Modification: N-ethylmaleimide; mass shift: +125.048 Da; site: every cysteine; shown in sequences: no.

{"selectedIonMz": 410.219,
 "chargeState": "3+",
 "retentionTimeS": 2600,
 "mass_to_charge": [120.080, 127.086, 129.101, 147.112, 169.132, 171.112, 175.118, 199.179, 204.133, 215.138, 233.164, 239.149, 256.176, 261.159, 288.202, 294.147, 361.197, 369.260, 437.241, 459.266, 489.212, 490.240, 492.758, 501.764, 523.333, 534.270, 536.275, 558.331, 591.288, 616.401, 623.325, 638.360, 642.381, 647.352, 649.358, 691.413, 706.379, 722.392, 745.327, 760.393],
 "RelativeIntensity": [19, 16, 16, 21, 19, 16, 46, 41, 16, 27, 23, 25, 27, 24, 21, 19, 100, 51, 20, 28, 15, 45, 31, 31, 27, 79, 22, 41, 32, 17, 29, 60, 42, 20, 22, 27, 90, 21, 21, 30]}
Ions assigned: y2 361.197; b6 638.360; b3 369.260; y1 175.118; y3 490.240; y4 591.288; b2 256.176; b5 523.333; b2-NH3 239.149; y6-H2O 745.327; b2-NH3 2+ 120.080
Best hit: VRLPGDTEWR 0.99
Monoisotopic mass: 1227.6360 Da

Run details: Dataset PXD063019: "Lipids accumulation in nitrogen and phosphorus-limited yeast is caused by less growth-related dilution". Organisms in this study: Yarrowia lipolytica and Rhodotorula toruloides. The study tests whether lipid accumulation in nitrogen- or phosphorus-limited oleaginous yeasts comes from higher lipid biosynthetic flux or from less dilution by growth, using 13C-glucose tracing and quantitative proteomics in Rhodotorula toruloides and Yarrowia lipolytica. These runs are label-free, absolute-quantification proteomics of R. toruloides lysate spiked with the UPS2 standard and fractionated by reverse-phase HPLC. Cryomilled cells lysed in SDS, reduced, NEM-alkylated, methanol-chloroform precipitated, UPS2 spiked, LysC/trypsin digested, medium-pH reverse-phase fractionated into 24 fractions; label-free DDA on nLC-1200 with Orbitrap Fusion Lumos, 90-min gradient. Recorded for this sample: strain: IFO0880; material: cells; method: label-free data-dependent acquisition, Orbitrap Fusion Lumos. Proteins were proteolysed with trypsin. Fragmentation type: HCD.